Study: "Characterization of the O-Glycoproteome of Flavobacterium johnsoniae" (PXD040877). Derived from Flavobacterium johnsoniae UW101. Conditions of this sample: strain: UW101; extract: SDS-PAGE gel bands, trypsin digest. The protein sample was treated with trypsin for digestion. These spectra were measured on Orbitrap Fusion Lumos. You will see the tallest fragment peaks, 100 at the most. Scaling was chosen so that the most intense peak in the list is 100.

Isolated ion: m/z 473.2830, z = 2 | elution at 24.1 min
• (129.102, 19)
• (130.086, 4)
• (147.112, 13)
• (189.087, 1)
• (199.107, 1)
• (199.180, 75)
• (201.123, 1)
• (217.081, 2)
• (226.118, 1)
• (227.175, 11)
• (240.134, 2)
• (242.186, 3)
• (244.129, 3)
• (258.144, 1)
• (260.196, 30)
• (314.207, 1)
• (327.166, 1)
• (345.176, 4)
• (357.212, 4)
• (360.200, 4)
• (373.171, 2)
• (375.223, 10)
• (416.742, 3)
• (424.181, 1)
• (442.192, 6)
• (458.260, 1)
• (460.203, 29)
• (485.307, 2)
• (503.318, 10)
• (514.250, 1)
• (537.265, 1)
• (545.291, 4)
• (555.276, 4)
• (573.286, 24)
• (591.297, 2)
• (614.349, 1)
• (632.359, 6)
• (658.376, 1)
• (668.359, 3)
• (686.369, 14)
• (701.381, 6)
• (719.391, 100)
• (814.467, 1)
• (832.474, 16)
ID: LISEKDLK 99%
Elemental formula: C42H76N10O14
Precursor error: -3.0 ppm
Explained intensity: 90%
Bonds covered: 7 of 7
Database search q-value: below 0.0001
Protein: Peptidase family M28 (Fjoh_4661, A5FAV9)
Species: Flavobacterium johnsoniae
Peak annotations: y6 at 719.39, a2 at 199.18, y2 at 260.20, SEKD internal at 460.20, y1-H2O at 129.10, y7 at 832.47, b6 at 686.37, y1 at 147.11, b2 at 227.18, y4 at 503.32, y3 at 375.22, y6-H2O at 701.38, y5 at 632.36, y3-H2O at 357.21, y1-NH3 at 130.09, y6++ at 360.20, SEK internal at 345.18, b6-H2O at 668.36, y7++ at 416.74, y2-H2O at 242.19, KD internal at 244.13, EKD internal at 373.17, EK-H2O internal at 240.13, y4-H2O at 485.31, SE internal at 217.08, b3 at 314.21, y7-H2O at 814.47, SEK-H2O internal at 327.17, ISEK internal at 458.26, IS internal at 201.12, y5-H2O at 614.35, a6 at 658.38, SE-CO internal at 189.09, EK internal at 258.14